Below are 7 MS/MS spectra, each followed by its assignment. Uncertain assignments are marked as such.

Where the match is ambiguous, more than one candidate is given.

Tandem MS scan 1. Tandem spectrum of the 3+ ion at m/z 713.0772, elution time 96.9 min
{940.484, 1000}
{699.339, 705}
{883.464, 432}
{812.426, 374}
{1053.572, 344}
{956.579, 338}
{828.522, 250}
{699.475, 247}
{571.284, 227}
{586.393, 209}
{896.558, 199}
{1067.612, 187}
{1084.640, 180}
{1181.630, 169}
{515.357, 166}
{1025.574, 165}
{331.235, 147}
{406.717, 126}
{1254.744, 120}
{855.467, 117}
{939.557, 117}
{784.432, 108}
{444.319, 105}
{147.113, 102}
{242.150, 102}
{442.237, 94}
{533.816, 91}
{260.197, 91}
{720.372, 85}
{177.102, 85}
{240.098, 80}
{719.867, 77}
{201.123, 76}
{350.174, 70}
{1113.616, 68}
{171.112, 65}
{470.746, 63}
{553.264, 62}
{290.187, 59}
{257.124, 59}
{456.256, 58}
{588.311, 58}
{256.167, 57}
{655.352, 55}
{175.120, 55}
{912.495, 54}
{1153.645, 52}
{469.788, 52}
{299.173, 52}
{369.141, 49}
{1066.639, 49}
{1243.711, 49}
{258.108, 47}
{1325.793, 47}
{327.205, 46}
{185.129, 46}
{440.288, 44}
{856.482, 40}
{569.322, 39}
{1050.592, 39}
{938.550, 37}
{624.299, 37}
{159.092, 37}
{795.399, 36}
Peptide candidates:
1. [Carbamidomethyl]-RLEDQLAGLQQELAALALK, 60%
2. RLE[Carbamidomethyl]DQLAGLQQELAALALK, 15%
Same sequence; the site is what is uncertain.
Precursor neutral mass: 2136.210 Da
Peak labels (top candidate):
y1	147.113
int. GL	171.112
int. LA	185.129
int. QE-H2O	240.098
int. QL	242.150
int. LAA	256.167
int. QQ	257.124
int. QE	258.108
y2	260.197
int. GLQ	299.173
int. AALA	327.205
y3	331.235
b5++	350.174
b6++	406.717
b7++	442.237
y4	444.319
b3	456.256
y9-H2O++	469.788
b8++	470.746
y5	515.357
y10-H2O++	533.816
b4	571.284
y6	586.393
b11++	655.352
b5	699.339
y7	699.475
b12++	719.867
b12++ M+1	720.372
a6	784.432
b6-NH3	795.399
b6	812.426
y8	828.522
a7	855.467
b7	883.464
a8	912.495
y9-NH3	939.557
b8	940.484
y9	956.579
a9	1025.574
b9	1053.572
y10-H2O	1066.639
y10-NH3	1067.612
y10	1084.640
b10	1181.630
y12	1254.744
y13	1325.793

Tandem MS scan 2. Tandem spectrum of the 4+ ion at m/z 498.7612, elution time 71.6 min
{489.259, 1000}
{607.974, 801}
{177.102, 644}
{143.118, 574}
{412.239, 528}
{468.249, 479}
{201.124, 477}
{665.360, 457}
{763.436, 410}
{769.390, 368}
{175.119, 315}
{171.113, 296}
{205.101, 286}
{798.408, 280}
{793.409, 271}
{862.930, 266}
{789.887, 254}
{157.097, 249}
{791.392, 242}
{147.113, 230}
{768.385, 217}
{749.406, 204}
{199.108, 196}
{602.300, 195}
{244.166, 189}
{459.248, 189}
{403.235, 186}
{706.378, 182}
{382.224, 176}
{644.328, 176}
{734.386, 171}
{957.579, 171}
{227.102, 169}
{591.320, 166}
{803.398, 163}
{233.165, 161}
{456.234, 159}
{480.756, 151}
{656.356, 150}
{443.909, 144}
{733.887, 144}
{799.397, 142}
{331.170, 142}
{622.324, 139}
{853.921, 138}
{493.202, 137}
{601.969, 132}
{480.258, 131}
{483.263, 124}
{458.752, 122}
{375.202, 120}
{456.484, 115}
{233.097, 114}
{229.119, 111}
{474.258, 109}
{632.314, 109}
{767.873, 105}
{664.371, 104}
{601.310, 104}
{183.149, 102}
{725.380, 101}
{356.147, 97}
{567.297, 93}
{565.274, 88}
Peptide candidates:
1. VAPEEHPVLLTEAPLNPK and a potassium ion in place of a proton (+37.956 Da), position not fixed by the fragments, 40%
Precursor neutral mass: 1991.016 Da
Peak labels:
a2	143.118
y1	147.113
b2	171.113
y2	244.166
y16++++	456.234
y16++++ M+1	456.484
int. PEEH	493.202
y10++	567.297
y16+++	607.974
y12-H2O++	656.356
y12++	665.360
y13-NH3++	725.380
y13++	733.887
y13++ M+1	734.386
y14-NH3++	789.887
y14++	798.408
y15-H2O++	853.921
y15++	862.930

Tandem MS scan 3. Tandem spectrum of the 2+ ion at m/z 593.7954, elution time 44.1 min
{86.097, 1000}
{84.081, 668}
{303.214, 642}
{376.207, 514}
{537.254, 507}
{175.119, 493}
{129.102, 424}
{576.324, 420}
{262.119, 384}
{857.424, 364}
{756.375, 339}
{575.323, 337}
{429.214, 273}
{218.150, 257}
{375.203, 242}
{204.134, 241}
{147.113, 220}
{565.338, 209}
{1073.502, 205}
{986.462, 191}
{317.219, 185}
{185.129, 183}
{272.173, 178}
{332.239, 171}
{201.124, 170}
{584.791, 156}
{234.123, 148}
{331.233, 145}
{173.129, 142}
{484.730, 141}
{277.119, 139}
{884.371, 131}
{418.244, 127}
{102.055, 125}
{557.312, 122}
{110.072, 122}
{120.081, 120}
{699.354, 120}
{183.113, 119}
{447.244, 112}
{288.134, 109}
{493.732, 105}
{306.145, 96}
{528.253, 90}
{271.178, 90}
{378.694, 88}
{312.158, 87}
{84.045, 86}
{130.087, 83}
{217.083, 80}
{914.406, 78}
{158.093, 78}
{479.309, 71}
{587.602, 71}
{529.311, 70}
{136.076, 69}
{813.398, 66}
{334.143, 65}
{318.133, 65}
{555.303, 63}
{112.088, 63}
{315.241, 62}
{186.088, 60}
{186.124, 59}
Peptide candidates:
1. ISETGGSHDKR, 99%
Monoisotopic mass: 1185.5738 Da; Precursor mass error: +2.0 ppm; Share of listed intensity explained: 54%; Bonds covered: 9 of 10; Precursor neutral mass: 1185.576 Da
Peak labels:
E-H2O immonium	84.045
K-NH3 immonium	84.081
L/I immonium	86.097
E immonium	102.055
H immonium	110.072
R-NH3 immonium	112.088
y1-NH3	158.093
a2	173.129
y1	175.119
b2-H2O	183.113
b2	201.124
int. SE	217.083
y2	303.214
b3-H2O	312.158
y7++	378.694
y3	418.244
y8++	429.214
y9-H2O++	484.730
y9++	493.732
y10-H2O++	528.253
y10++	537.254
y4	555.303
prec-H2O++	584.791
y6	699.354
y7	756.375
y8	857.424
b9	884.371
y9	986.462
y10	1073.502

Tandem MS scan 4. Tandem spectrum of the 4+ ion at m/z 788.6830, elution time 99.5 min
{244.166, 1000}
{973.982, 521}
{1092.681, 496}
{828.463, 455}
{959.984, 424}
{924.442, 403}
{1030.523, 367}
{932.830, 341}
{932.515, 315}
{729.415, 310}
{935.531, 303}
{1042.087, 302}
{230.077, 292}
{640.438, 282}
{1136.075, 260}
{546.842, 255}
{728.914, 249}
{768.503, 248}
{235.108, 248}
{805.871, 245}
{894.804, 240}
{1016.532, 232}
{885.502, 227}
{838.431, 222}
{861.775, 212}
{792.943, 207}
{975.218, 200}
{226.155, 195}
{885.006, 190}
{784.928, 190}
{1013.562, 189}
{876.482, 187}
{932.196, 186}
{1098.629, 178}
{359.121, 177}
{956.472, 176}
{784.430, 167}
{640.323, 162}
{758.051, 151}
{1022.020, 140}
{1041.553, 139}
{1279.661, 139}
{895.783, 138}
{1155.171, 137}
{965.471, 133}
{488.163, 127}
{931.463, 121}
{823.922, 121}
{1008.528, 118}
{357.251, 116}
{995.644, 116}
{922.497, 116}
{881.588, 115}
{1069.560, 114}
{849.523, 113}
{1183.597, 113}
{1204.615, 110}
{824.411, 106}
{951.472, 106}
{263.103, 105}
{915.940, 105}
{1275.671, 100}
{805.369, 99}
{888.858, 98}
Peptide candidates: no peptide assigned
Precursor neutral mass: 3150.703 Da

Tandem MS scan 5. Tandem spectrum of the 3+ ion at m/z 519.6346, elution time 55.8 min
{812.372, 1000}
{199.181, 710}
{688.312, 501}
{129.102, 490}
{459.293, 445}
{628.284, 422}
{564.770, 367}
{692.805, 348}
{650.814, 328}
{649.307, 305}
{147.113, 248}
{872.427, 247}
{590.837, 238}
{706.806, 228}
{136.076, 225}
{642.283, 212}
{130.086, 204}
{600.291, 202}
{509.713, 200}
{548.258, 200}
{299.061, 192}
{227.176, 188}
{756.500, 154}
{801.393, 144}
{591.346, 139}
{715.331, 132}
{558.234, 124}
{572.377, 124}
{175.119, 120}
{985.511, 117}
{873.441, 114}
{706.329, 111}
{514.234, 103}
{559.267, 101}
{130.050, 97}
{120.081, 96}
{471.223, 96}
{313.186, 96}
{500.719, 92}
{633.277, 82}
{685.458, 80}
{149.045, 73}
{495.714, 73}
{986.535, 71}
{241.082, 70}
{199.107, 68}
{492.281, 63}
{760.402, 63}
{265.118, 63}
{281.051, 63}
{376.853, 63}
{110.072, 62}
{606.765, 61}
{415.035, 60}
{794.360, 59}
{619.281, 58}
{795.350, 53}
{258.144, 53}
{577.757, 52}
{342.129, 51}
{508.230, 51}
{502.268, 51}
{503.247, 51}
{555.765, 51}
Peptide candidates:
1. R[Methyl]VC[Carbamidomethyl]EEIAIIPSKK, 50%
2. RVC[Carbamidomethyl]E[Methyl]EIAIIPSKK, 35%
Same sequence; the site is what is uncertain.
Organism: Homo sapiens; Precursor neutral mass: 1555.882 Da
Peak labels (top candidate):
y1-H2O	129.102
y1-NH3	130.086
y1	147.113
int. PSK	313.186
y4	459.293
b4	559.267
y5	572.377
y6	685.458
b5	688.312
y7	756.500
b6	801.393
b7	872.427
b8	985.511

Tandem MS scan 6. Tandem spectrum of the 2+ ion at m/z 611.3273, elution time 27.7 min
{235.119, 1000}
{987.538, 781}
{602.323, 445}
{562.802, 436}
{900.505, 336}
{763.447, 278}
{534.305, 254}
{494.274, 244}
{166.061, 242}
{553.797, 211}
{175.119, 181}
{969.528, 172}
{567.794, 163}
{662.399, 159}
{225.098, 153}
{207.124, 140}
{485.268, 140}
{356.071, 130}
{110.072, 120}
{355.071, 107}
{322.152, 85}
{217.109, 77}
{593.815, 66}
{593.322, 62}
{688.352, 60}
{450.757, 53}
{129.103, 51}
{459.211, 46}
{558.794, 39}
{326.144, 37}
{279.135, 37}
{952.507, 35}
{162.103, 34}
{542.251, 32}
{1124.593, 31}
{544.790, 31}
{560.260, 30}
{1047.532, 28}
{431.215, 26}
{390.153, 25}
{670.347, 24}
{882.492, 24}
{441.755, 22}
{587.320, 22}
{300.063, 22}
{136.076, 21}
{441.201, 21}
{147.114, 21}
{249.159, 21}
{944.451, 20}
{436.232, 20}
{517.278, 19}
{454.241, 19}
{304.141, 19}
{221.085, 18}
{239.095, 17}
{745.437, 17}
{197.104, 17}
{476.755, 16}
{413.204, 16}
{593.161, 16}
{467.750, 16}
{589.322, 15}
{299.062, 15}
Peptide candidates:
1. PHSHTKPYVR, 99%
Monoisotopic mass: 1220.6414 Da; Precursor mass error: -1.1 ppm; Share of listed intensity explained: 82%; Bonds covered: 7 of 9; Organism: Homo sapiens; Precursor neutral mass: 1220.640 Da
Peak labels:
H immonium	110.072
Y immonium	136.076
y1	175.119
int. HS-CO	197.104
a2	207.124
b2-H2O	217.109
int. HS	225.098
b2	235.119
b3-H2O	304.141
b3	322.152
int. SHT	326.144
a4	431.215
b4-H2O	441.201
y7-H2O++	441.755
y7++	450.757
int. SHTK	454.241
b4	459.211
y8-H2O++	485.268
y8++	494.274
y4-NH3	517.278
y4	534.305
b5-H2O	542.251
y9-H2O++	553.797
b5	560.260
y9++	562.802
prec-H2O++	602.323
y5	662.399
b6-H2O	670.347
b6	688.352
y6-H2O	745.437
y6	763.447
y7-H2O	882.492
y7	900.505
y8-H2O	969.528
y8	987.538
b9	1047.532
y9	1124.593

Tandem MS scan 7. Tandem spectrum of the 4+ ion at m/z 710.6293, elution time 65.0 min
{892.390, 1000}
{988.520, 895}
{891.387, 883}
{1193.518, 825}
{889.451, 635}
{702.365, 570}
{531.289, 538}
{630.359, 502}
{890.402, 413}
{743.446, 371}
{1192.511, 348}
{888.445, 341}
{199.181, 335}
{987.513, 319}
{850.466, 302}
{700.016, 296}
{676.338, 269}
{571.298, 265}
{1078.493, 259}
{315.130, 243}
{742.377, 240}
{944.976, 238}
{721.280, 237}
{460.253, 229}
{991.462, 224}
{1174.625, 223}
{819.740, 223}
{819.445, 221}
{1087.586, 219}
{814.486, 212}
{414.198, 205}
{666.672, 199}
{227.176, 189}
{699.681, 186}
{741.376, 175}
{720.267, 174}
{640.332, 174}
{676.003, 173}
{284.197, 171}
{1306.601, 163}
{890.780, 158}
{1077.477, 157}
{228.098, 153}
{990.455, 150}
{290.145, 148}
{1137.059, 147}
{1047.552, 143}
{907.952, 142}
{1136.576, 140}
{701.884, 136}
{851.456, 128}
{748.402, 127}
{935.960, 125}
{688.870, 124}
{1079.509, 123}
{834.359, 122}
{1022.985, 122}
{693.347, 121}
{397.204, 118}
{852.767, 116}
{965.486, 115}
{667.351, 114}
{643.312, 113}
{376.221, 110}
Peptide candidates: no reliable match
Precursor neutral mass: 2838.488 Da

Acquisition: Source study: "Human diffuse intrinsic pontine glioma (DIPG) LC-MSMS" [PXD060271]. Biological source: Homo sapiens. Conditions of this sample: material: cells; extract: anti-Flag immunoprecipitation. Proteins were subjected to digestion with trypsin. Mass spectrometer Q Exactive HF, fragmentation HCD.